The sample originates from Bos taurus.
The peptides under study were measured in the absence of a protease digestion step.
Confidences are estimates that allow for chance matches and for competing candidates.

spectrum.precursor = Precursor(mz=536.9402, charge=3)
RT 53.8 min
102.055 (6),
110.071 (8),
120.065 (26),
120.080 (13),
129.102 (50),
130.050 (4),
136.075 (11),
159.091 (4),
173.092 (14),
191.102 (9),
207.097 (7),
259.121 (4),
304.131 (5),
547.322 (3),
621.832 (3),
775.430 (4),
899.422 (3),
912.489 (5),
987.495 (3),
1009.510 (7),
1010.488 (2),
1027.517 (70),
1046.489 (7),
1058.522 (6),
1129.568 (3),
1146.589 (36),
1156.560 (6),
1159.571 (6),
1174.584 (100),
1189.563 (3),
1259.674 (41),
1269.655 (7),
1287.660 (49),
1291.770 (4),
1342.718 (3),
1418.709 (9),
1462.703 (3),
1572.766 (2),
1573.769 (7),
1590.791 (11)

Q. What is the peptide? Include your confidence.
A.
#1 KTAFVVEHDFIMAT | 0.99

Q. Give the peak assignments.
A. 1174.584 is b10; 1027.517 is b9; 1287.660 is b11; 1259.674 is a11; 1146.589 is a10; 120.065 is y1; 173.092 is y2-H2O; 120.080 is imm. F; 191.102 is y2; 1418.709 is b12; 110.071 is imm. H; 1009.510 is b9-H2O; 1269.655 is b11-H2O; 102.055 is y1-H2O; 304.131 is y3-H2O; 912.489 is b8; 775.430 is b7; 1462.703 is y13-H2O; 547.322 is b5; 1010.488 is b9-NH3